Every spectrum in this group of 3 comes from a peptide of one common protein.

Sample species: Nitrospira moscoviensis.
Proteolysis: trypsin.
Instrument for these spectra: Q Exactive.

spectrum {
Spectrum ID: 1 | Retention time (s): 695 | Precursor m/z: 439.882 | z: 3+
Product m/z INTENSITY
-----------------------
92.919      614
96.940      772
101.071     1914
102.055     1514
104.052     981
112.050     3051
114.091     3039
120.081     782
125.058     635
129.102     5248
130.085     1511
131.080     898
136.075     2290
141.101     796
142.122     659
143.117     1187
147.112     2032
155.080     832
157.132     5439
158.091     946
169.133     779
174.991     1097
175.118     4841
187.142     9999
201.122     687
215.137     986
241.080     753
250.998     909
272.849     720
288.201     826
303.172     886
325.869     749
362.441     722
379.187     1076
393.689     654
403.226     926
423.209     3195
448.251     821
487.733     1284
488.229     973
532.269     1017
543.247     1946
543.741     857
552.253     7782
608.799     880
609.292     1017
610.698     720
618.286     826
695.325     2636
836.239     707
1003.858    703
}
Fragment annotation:
| m/z | ion |
|---|---|
| 175.118 | y1 +R |
| 618.286 | y5 |
| 423.209 | y7++ +AR |
| 487.733 | y8++ +E |
| 552.253 | y9++ +E |
| 608.799 | y10++ +I |
| 215.137 | b2 +TI |
| 158.091 | y1-NH3 |
| 379.187 | y6-NH3++ |
| 543.247 | y9-H2O++ |
| 543.741 | y9-NH3++ |
| 187.142 | a2 |
| 102.055 | imm. E |
Peptide candidates:
1) TIEEARENAER 99%

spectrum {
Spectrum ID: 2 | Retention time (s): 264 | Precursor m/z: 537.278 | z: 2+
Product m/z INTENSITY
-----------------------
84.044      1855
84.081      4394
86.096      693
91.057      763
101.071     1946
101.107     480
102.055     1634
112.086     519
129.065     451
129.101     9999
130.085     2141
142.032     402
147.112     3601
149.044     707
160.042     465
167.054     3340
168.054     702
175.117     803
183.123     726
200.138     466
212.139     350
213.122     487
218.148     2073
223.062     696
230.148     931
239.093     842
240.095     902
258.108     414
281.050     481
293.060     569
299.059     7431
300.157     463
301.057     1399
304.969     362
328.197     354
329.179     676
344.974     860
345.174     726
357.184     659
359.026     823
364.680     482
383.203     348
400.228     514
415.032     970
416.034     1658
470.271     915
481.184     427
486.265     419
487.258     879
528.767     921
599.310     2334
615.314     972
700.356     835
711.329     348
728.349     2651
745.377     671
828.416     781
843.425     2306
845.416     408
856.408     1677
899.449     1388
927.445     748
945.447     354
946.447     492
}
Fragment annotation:
| m/z | ion |
|---|---|
| 147.112 | y1 +K |
| 218.148 | y2 +A |
| 357.184 | b3 +RAE |
| 470.271 | b4 +L |
| 599.310 | b5 +E |
| 300.157 | b5++ |
| 728.349 | b6 +E |
| 364.680 | b6++ |
| 856.408 | b7 +Q |
| 927.445 | b8 +A |
| 129.101 | y1-H2O |
| 130.085 | y1-NH3 |
| 200.138 | y2-H2O |
| 328.197 | y3-H2O |
| 329.179 | y3-NH3 |
| 711.329 | b6-NH3 |
| 700.356 | a6 |
| 828.416 | a7 |
| 899.449 | a8 |
| 528.767 | p-NH3++ |
| 84.044 | imm. E-H2O |
| 84.081 | imm. K-NH3 |
| 86.096 | imm. L/I |
| 101.071 | imm. Q |
| 101.107 | imm. K |
| 102.055 | imm. E |
| 112.086 | imm. R-NH3 |
Peptide candidates:
1) RAELEEQAK 99%

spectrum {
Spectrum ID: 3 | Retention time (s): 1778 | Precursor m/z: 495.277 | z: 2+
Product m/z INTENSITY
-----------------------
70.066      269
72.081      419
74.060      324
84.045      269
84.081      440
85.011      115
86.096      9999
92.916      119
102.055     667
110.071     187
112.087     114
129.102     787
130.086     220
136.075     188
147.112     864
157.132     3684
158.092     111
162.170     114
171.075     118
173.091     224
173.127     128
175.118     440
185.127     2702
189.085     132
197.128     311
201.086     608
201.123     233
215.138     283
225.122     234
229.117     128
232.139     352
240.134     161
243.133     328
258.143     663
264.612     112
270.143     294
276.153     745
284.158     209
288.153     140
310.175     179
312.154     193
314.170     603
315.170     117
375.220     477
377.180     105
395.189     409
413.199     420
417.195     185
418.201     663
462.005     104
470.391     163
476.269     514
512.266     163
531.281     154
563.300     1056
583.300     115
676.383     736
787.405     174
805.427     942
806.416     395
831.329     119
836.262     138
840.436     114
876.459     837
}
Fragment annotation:
| m/z | ion |
|---|---|
| 147.112 | y1 +K |
| 276.153 | y2 +E |
| 375.220 | y3 +V |
| 476.269 | y4 +T |
| 563.300 | y5 +S |
| 676.383 | y6 +L |
| 805.427 | y7 +E |
| 876.459 | y8 +A |
| 185.127 | b2 +LA |
| 314.170 | b3 +E |
| 129.102 | y1-H2O |
| 130.086 | y1-NH3 |
| 258.143 | y2-H2O |
| 157.132 | a2 |
| 171.075 | int ST-H2O |
| 173.091 | int AE-CO |
| 173.127 | int LS-CO |
| 189.085 | int ST |
| 201.086 | int AE |
| 201.123 | int LS |
| 215.138 | int EL-CO |
| 225.122 | int EL-H2O |
| 229.117 | int VE |
| 243.133 | int EL |
| 270.143 | int STV-H2O |
| 288.153 | int STV |
| 417.195 | int STVE |
| 72.081 | imm. V |
| 74.060 | imm. T |
| 84.045 | imm. E-H2O |
| 84.081 | imm. K-NH3 |
| 86.096 | imm. L/I |
| 102.055 | imm. E |
Peptide candidates:
1) LAELSTVEK 99%

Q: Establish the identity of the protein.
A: Ribonuclease Y (rny, A0A0K2GHX4).

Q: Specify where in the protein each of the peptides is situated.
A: RAELEEQAK (46-54), LAELSTVEK (94-102), TIEEARENAER (191-201).

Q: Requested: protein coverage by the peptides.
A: A total of 29 of 533 residues (5%).